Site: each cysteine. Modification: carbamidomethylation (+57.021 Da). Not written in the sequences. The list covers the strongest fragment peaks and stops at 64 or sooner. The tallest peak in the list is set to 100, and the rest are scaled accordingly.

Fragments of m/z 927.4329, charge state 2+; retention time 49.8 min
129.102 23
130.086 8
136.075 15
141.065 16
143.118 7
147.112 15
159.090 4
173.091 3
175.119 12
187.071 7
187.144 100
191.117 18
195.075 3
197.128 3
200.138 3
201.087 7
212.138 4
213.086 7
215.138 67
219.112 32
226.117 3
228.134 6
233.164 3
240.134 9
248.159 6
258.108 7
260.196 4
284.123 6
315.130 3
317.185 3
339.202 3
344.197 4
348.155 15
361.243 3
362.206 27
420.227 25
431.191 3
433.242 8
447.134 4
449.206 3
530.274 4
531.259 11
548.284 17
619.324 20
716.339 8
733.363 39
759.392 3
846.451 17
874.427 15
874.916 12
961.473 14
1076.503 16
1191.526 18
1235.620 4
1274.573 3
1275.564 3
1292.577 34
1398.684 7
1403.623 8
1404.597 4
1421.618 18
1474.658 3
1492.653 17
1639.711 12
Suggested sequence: TIFAETDDDINAQCLK (confidence 0.99)
Modified residues: only the fixed ones
Elemental formula: C78H124N20O30S
Calculated mass: 1852.8513 Da
Error: -0.0 ppm
Intensity explained: 77%
Source protein: Triosephosphate isomerase (PHATRDRAFT_18228, B7FSQ0)
Position in protein: 140-155
Protein's organism: Phaeodactylum tricornutum
Stretches of unproven order: T1-I2
Ions assigned: y1 = 147.112, y2 = 260.196, y3 = 420.227, y4 = 548.284, y5 = 619.324, y6 = 733.363, y7 = 846.451, y8 = 961.473, y9 = 1076.503, y10 = 1191.526, y11 = 1292.577, y12 = 1421.618, y13 = 1492.653, y14 = 1639.711, b2 = 215.138, b3 = 362.206, b4 = 433.242, y1-H2O = 129.102, y1-NH3 = 130.086, y4-H2O = 530.274, y4-NH3 = 531.259, y6-NH3 = 716.339, y11-H2O = 1274.573, y12-NH3 = 1404.597, b2-H2O = 197.128, b3-H2O = 344.197, a2 = 187.144, internal AE-CO = 173.091, internal FA-CO = 191.117, internal IN-CO = 200.138, internal AE = 201.087, internal FA = 219.112, internal IN = 228.134, internal FAE = 348.155, internal TDDD = 447.134

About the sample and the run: Material from Phaeodactylum tricornutum was analysed. The sample: material: cells. Protease for the digest: trypsin. Instrument: Q Exactive Plus.